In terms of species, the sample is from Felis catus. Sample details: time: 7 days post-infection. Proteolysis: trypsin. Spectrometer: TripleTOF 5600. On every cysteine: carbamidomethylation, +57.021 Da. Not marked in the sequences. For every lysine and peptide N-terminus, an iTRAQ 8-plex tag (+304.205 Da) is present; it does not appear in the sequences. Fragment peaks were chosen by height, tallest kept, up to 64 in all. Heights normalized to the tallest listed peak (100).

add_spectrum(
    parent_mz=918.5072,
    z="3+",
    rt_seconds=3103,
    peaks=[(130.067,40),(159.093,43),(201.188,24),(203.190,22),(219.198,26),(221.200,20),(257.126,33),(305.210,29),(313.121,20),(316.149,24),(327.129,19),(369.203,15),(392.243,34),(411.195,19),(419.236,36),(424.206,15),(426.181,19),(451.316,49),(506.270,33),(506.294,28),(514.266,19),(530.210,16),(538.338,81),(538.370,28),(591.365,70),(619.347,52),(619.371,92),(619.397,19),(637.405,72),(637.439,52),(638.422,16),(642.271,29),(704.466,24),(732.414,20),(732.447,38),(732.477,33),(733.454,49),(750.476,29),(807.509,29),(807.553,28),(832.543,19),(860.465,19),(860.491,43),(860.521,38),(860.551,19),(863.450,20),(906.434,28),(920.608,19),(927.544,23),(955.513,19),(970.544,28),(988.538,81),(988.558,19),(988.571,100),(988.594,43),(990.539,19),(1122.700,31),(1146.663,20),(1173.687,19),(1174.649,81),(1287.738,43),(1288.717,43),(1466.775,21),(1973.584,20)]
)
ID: SNLIQQWLSEQSDLGIVSK
Probability correct: 0.99
Modified residues: only the fixed ones | Bond coverage: 11 of 18 | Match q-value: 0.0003 | Protein: CD109 molecule (CD109, A0ABI7YNB8) | Protein positions: 173-191 | Protein's organism: Felis catus | Residues whose order the peaks leave open: S9-D13, G15-S18
Peak assignments: 159.093 -> imm(W), 305.210 -> cleaved tag, 316.149 -> int. SDL, 392.243 -> b1, 451.316 -> y1, 506.294 -> b2, 619.371 -> b3, 619.397 -> y3-H2O, 732.447 -> b4, 807.509 -> y5, 860.521 -> b5, 920.608 -> y6, 970.544 -> b6-H2O, 988.571 -> b6, 1174.649 -> b7, 1287.738 -> b8, 1466.775 -> y11